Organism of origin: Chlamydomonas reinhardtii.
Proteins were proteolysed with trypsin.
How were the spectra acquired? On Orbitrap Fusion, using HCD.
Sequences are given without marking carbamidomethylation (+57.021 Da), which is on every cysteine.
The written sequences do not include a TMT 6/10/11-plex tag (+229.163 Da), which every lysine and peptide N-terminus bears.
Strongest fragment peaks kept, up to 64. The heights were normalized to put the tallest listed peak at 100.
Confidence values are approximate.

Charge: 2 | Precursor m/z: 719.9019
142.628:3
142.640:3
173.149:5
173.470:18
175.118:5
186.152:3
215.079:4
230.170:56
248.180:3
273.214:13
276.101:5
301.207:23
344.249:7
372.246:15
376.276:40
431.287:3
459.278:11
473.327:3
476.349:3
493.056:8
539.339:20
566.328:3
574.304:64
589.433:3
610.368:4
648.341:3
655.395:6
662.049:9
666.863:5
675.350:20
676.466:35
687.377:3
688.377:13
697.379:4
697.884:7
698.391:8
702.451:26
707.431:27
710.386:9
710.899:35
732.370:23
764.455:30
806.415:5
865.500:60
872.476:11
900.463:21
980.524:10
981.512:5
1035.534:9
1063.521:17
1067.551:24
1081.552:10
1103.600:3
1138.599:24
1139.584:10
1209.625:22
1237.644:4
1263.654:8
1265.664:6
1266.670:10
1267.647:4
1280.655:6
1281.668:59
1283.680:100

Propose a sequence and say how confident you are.
AASDTGPAYK
ID confidence: very strong
Next best: n/a

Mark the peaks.
574.304 b4 | 865.500 y6 | 230.170 cleaved tag | 376.276 y1 | 710.899 p-18^2 | 764.455 y5 | 707.431 y4 | 1067.551 y8 | 1138.599 y9 | 301.207 b1 | 732.370 b6 | 900.463 b8 | 675.350 b5 | 539.339 y2 | 1063.521 b9 | 372.246 b2 | 273.214 a1 | 459.278 b3 | 980.524 y7 | 1035.534 a9 | 344.249 a2 | 610.368 y3 | 431.287 a3

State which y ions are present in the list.
y1, y2, y3, y4, y5, y6, y7, y8 and y9.

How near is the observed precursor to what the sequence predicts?
The calculated m/z equals 719.9007; accordingly, the error equals +1.6 ppm.